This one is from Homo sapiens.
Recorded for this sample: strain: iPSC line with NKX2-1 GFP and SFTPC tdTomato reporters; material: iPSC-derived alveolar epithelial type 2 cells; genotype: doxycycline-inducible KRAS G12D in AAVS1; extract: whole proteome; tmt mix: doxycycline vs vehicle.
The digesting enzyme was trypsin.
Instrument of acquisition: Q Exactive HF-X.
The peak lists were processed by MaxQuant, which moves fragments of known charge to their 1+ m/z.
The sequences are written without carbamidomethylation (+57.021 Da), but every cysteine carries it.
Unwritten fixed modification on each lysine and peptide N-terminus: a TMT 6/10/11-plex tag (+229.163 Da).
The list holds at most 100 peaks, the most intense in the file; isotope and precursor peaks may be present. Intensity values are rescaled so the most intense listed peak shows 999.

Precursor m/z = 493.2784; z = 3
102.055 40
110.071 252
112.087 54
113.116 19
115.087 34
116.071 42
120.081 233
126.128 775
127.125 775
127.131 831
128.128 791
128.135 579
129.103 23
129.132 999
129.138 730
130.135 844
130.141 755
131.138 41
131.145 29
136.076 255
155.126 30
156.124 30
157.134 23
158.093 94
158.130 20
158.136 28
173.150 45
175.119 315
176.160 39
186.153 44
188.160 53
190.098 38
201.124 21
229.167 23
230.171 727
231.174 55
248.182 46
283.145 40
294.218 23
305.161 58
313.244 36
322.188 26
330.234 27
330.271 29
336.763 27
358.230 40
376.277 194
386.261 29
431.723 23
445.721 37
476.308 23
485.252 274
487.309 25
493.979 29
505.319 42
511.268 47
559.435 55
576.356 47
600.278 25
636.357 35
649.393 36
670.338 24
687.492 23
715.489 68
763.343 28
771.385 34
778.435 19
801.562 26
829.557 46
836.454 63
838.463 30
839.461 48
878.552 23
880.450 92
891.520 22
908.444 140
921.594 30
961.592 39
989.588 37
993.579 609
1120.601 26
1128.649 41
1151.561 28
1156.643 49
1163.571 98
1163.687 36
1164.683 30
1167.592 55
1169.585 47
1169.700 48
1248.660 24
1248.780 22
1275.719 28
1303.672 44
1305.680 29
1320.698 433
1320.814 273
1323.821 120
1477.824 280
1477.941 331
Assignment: QKYDYFR 0.99
Modified residues: only the fixed ones
Elemental formula: C64[13C]8H106N14[15N]2O17
Calculated monoisotopic mass: 1476.8131 Da
Precursor error: +0.2 ppm
Bonds covered: 6 of 6
Protein's organism: Homo sapiens
Observed mass: 1476.813 Da
Order not fixed by the main ion series: none
Peaks accounted for: 112.087 R-NH3 immonium | 120.081 F immonium | 126.128 reporter ion | 127.125 reporter ion | 127.131 reporter ion | 128.128 reporter ion | 128.135 reporter ion | 129.132 reporter ion | 129.138 reporter ion | 130.135 reporter ion | 130.141 reporter ion | 131.138 reporter ion | 131.145 reporter ion | 136.076 Y immonium | 158.093 y1-NH3 | 175.119 y1 | 230.171 cleaved tag | 231.174 cleaved tag+i | 305.161 y2-NH3 | 322.188 y2 | 330.234 a1 | 358.230 b1 | 485.252 y3 | 600.278 y4 | 636.357 int KYD | 687.492 a2 | 715.489 b2 | 763.343 y5 | 878.552 b3 | 993.579 b4 | 1120.601 y6 | 1128.649 a5 | 1156.643 b5 | 1477.824 precursor